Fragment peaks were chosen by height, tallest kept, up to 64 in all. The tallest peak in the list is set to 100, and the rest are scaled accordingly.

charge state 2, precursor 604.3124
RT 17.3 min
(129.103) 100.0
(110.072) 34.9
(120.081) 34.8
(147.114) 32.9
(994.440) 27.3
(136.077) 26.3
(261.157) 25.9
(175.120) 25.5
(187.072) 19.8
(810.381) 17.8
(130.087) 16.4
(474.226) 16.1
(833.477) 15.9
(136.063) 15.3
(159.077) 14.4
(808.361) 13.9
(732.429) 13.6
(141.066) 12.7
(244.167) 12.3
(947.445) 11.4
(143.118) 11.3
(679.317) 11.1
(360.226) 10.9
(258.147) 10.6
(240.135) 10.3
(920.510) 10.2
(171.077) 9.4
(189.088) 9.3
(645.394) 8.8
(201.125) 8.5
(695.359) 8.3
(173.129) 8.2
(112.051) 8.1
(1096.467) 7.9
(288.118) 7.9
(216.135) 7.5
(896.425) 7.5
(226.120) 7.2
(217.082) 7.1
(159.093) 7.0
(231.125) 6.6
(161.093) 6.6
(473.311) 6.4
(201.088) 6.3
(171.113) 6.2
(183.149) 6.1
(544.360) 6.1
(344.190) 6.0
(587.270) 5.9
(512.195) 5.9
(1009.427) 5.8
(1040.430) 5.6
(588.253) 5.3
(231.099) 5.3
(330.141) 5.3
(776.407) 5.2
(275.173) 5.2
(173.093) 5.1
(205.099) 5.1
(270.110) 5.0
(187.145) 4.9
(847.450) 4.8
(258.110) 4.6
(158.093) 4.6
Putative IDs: {"ADTSTSTALVNK": "99%"}
PTMs: none | Share of listed intensity explained: 36% | Neutral mass: 1206.610 Da | Stretches of unproven order: A1-D2, T7-A8
Peak assignments: 129.103 y1-H2O, 130.087 y1-NH3, 147.114 y1, 159.077 a2, 187.072 b2, 261.157 y2, 270.110 b3-H2O, 288.118 b3, 360.226 y3, 473.311 y4, 645.394 y6, 732.429 y7, 833.477 y8, 920.510 y9

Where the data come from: The enzyme used for digestion was trypsin. The data were collected using HCD fragmentation.